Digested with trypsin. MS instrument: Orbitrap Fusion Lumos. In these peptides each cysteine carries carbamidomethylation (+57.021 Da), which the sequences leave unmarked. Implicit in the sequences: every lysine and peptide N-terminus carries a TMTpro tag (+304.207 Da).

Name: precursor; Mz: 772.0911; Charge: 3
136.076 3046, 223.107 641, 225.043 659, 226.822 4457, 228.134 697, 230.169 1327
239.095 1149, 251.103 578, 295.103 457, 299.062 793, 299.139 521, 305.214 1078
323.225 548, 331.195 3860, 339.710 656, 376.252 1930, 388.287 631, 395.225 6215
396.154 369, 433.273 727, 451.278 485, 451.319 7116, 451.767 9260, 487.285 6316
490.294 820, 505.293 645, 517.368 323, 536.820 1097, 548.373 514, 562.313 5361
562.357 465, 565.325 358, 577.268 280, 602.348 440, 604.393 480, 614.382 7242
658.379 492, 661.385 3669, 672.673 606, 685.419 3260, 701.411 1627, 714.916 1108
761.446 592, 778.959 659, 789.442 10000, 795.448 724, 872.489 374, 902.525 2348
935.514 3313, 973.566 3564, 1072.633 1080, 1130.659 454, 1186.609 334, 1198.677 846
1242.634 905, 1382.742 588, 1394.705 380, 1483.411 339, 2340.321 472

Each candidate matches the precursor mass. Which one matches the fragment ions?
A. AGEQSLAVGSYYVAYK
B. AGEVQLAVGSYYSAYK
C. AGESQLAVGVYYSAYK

Answer: B

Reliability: 0.99
Labelled peaks: 789.44 is b(5) | 614.38 is y(2) | 451.32 is y(1) | 562.31 is b(3) | 661.39 is b(4) | 973.57 is b(7) | 935.51 is y(5) | 685.42 is y(3) | 136.08 is Y immonium | 902.53 is b(6) | 376.25 is b(1) | 1072.63 is b(8) | 305.21 is intact tag | 1242.63 is y(8) | 1198.68 is b(10)-H2O | 433.27 is b(2) | 228.13 is internal VQ | 223.11 is internal SY-CO | 761.45 is a(5) | 251.10 is internal SY